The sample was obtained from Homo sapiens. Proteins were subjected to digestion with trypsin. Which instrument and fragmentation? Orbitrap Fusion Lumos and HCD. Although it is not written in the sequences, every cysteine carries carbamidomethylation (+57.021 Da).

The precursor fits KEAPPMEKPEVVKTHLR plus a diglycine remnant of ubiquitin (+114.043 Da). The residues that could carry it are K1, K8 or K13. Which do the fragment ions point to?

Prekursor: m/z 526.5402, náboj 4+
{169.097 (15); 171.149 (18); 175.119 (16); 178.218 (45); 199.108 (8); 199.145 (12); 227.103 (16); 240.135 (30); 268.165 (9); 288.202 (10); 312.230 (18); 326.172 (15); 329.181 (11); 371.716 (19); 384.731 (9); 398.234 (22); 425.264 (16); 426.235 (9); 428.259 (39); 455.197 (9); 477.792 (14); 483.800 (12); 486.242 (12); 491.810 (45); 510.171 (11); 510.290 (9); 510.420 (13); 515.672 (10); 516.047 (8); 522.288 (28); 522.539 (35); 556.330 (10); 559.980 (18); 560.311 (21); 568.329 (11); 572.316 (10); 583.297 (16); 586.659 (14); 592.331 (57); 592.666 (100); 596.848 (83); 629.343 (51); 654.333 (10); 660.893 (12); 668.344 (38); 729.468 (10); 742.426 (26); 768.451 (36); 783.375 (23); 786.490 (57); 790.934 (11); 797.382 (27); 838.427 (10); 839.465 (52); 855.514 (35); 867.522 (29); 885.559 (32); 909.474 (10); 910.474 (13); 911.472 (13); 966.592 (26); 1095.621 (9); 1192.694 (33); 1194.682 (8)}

KEAPPMEKPEVVK(gg)THLR, with K13 as the site. With the modification on K13 there is a fit to y9++ at 596.848, b12++ at 668.344 and y5 at 768.451; with it on K8 there is not. A modification at K13 accounts for y14+++ at 592.331, y9++ at 596.848 and y13++ at 839.465, whereas one at K1 does not.

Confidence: secure
Matched peaks: 592.666 y14+++ 13C | 596.848 y9++ | 592.331 y14+++ | 839.465 y13++ | 668.344 b12++ | 768.451 y5 | 522.539 p-NH3++++ 13C | 1192.694 y9 | 240.135 b2-H2O | 867.522 y6 | 522.288 p-NH3++++ | 966.592 y7 | 783.375 b7 | 398.234 y9+++ | 560.311 b14+++ | 559.980 y13+++ | 583.297 int. PPMEK | 175.119 y1 | 425.264 y3 | 227.103 int. PE | 169.097 int. AP | 326.172 int. PEV | 911.472 b8 | 483.800 y7++ | 660.893 y10++ | 486.242 int. PMEK | 329.181 b3 | 790.934 y12++ | 288.202 y2 | 654.333 b6 | 1095.621 y8 | 384.731 y5++ | 426.235 b4 | 455.197 int. PPME | 199.108 int. PE-CO
Probable second peptide in the scan: VVLIGGKPDR (2+, m/z 527.32): 199.145 b2 | 312.230 b3 | 572.316 y5 | 629.343 y6 | 742.426 y7 | 855.514 y8